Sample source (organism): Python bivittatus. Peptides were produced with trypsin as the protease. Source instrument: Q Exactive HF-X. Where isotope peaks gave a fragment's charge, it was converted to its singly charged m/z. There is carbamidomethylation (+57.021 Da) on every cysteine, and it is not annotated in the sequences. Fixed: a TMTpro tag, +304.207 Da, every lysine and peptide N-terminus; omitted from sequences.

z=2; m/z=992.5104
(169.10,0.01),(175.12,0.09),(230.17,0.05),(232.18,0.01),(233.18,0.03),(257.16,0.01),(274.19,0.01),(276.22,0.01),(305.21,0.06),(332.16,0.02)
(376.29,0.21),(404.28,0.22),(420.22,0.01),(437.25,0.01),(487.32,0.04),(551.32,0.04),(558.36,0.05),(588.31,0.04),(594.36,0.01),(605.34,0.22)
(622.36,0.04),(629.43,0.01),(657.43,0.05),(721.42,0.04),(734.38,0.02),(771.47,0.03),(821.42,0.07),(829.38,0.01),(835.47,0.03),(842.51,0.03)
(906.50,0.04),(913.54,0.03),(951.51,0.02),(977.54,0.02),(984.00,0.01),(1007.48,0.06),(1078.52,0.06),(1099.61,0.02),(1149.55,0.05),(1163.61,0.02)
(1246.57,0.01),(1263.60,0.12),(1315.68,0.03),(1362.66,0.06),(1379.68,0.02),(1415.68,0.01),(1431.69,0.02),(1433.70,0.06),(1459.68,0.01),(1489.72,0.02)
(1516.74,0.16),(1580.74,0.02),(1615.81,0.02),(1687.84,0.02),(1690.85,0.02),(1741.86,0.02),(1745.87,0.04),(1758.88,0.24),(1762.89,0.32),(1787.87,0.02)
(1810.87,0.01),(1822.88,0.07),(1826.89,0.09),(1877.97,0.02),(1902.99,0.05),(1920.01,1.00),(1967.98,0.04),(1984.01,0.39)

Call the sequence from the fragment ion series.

In neutral form, the 2+ precursor at m/z 992.5104 has a mass of 1983.006 Da.

y ladder as read from the C-terminus, with water plus a proton (19.018) as the base:
y1 175.12: +156.10 = R
y2 274.19: +99.07 = V
y3 437.25: +163.06 = Y
y5 605.34: +168.09 = a gap (could be A + P, in either order)
y6 734.38: +129.04 = E
y7 821.42: +87.04 = S
y ion 1007.48: +186.06 = a gap (could be W, or A + D, or E + G, in either order)
y ion 1078.52: +71.04 = A
y ion 1149.55: +71.03 = A
y ion 1263.60: +114.05 = N
y ion 1362.66: +99.06 = V
y ion 1433.70: +71.04 = A
y ion 1580.74: +147.04 = M(+15.99)
MH+ minus the last y ion: 403.27 = V with the terminal +304.21

b ions in order from the N-terminus, measured from a proton (1.007):
b1 404.28: +403.27 = V with the terminal +304.21
b2 551.32: +147.04 = M(+15.99)
b3 622.36: +71.04 = A
b4 721.42: +99.06 = V
b5 835.47: +114.05 = N
b6 906.50: +71.03 = A
b7 977.54: +71.04 = A
b ion 1163.61: +186.07 = a gap (could be W, or A + D, or E + G, in either order)
b ion 1379.68: +216.07 = a gap (could be D + T, or E + S, in either order)

So far the sequence reads VM(ox)AVNAA[gap 186.07]SE[gap 168.09]YVR, with masses in place of the unread parts.

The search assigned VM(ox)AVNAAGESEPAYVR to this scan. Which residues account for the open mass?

186.07: GE, 186.064 by calculation
168.09: PA, 168.090 by calculation
The whole peptide comes to 1983.006 Da, against 1983.006 measured.

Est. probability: 99%
Peak identities: 1984.01 (precursor), 605.34 (y5), 404.28 (b1), 376.29 (a1), 1516.74 (y15-CH4SO), 1263.60 (y12), 175.12 (y1), 821.42 (y7), 1433.70 (y14), 1362.66 (y13), 1078.52 (y10), 1007.48 (y9), 305.21 (whole tag), 1149.55 (y11), 558.36 (b3-CH4SO), 657.43 (b4-CH4SO), 487.32 (b2-CH4SO), 906.50 (b6), 551.32 (b2), 721.42 (b4), 622.36 (b3), 588.31 (y5-NH3), 1315.68 (b11-CH4SO), 771.47 (b5-CH4SO), 842.51 (b6-CH4SO), 913.54 (b7-CH4SO), 835.47 (b5), 977.54 (b7), 1580.74 (y15), 332.16 (int(PAY)), 1379.68 (b11), 1099.61 (b9-CH4SO), 734.38 (y6), 1163.61 (b9), 257.16 (y2-NH3), 984.00 (precursor-NH3(2+)), 274.19 (y2), 437.25 (y3), 420.22 (y3-NH3), 1415.68 (y14-H2O), 594.36 (a3), 1246.57 (y12-NH3)